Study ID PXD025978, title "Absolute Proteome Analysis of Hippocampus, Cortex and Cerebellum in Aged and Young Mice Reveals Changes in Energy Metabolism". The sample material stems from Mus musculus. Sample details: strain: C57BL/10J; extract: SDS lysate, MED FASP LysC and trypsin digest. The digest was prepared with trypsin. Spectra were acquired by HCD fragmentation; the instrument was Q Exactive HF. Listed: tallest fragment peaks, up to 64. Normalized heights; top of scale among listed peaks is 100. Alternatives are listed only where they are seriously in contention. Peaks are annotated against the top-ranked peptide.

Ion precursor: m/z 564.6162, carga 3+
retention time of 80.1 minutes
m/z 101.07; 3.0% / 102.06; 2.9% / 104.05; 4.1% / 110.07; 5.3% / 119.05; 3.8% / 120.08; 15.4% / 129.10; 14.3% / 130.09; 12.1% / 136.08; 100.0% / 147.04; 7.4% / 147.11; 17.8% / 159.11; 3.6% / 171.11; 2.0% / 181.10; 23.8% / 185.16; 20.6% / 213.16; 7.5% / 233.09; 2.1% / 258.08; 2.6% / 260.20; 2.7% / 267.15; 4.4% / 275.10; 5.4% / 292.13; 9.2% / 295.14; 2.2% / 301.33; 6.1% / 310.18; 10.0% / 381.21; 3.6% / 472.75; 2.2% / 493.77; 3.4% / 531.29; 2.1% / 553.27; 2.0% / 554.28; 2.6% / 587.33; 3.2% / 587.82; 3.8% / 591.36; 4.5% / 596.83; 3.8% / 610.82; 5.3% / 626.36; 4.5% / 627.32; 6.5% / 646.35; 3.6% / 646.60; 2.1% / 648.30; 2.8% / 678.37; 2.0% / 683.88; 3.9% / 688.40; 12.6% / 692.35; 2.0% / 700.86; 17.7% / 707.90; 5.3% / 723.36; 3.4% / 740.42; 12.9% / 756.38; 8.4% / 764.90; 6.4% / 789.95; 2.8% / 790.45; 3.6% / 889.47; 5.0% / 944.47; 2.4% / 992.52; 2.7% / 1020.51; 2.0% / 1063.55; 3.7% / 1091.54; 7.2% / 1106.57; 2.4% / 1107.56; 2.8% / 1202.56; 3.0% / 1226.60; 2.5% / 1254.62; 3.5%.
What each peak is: 101.07 Q immonium | 104.05 M immonium | 120.08 F immonium | 129.10 y1-H2O | 130.09 y1-NH3 | 136.08 Y immonium | 147.11 y1 | 267.15 int(FF-CO) | 275.10 b2-NH3 | 292.13 b2 | 295.14 int(FF) | 310.18 y2 | 381.21 y3 | 627.32 y10²⁺ | 692.35 y11-NH3²⁺ | 700.86 y11²⁺ | 723.36 y6 | 756.38 y12-NH3²⁺ | 992.52 y8 | 1106.57 y9
Peptide candidates:
#1 YQFFNLRPNMAYK | 99%
Modifications: none
Molecular formula: C80H114N20O19S
Calculated monoisotopic mass: 1690.8290 Da
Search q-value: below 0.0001
Source protein: RIMS-binding protein 2 (Rimbp2, Q80U40)
Protein positions: 453-465
Precursor neutral mass: 1690.827 Da